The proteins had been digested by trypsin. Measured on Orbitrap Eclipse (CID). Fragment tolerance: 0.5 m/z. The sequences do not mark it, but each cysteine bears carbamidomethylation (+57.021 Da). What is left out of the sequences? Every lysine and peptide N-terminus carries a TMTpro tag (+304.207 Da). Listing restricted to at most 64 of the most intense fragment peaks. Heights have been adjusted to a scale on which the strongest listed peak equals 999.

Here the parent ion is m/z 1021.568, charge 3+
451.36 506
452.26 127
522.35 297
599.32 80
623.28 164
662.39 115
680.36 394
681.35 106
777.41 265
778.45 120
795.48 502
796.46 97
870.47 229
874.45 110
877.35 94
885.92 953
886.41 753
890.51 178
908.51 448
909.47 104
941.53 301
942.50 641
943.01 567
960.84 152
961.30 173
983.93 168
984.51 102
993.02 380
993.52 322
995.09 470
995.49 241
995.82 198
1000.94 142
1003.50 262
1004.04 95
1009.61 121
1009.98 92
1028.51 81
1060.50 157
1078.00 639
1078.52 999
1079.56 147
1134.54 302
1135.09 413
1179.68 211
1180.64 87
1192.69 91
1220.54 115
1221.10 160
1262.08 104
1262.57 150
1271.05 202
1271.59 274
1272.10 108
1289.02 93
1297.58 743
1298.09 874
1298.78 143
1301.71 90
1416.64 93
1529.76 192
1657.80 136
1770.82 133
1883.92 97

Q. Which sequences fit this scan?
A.
1) FFATVASSDADLQLLTGLLDGTAK (prob. 99%)

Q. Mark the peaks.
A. y1 (451.36) | y2 (522.35) | b2 (599.32) | y3 (623.28) | y4-H2O (662.39) | y4 (680.36) | y4 isotope (681.35) | y5-H2O (777.41) | y5 (795.48) | y5 isotope (796.46) | b5 (870.47) | b14++ (885.92) | y6-H2O (890.51) | y6 (908.51) | y6 isotope (909.47) | b6 (941.53) | b15++ (942.50) | b16-H2O++ (983.93) | b16++ (993.02) | y7-H2O (1003.50) | b7 (1028.51) | b18++ (1078.00) | b19++ (1135.09) | y9 (1179.68) | y9 isotope (1180.64) | b21++ (1221.10) | b22-H2O++ (1262.08) | b22++ (1271.59) | b10 (1301.71) | b11 (1416.64) | b12 (1529.76) | b13 (1657.80) | b14 (1770.82) | b15 (1883.92)

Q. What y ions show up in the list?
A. y1, y2, y3, y4, y5, y6 and y9.